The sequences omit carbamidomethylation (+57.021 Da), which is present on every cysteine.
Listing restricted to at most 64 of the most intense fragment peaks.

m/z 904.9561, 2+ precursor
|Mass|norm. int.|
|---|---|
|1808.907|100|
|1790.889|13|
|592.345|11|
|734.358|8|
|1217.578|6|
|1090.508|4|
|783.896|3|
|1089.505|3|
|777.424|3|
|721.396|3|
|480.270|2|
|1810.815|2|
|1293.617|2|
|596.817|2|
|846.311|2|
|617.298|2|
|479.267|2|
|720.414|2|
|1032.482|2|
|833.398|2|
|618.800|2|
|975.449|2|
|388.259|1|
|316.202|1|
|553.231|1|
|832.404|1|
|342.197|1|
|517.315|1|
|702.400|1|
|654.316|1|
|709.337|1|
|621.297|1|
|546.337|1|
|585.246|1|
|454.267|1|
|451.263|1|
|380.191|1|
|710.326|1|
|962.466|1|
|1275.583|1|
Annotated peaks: {"y4": 388.259, "y9": 975.449, "y10 +G": 1032.482, "y11 +G": 1089.505, "y12 +Q": 1217.578, "y14²⁺ +HI": 734.358, "y15²⁺ +V": 783.896, "b3 +EIV": 342.197, "b4 +H": 479.267, "b5 +I": 592.345, "b6 +Q": 720.414, "b7 +G": 777.424, "b12": 1293.617, "b6-H2O": 702.400, "b12-H2O": 1275.583, "a4": 451.263, "prec": 1808.907, "y11 13C": 1090.508}
Interpretation: EIVHIQGGQCGNQIGAK
Certainty: firm, 99%
Theoretical neutral mass: 1807.8999 Da; Mass error: -1.3 ppm; Share of listed intensity explained: 77%; Backbone bonds with an ion: 9 of 16; Species: Chlamydomonas reinhardtii; Neutral mass: 1807.898 Da; Residues the ladder does not order: E1-I2, Q9-N12, I14-K17

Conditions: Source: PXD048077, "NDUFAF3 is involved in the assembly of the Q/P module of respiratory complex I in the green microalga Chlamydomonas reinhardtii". organism=Chlamydomonas reinhardtii. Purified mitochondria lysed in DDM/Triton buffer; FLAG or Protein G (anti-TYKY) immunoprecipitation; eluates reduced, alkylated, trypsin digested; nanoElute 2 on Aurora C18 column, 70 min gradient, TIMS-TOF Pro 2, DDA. Conditions of this sample: material: purified mitochondria; extract: immunoprecipitation eluate. enzyme=trypsin. The mass spectrometer was Q Exactive.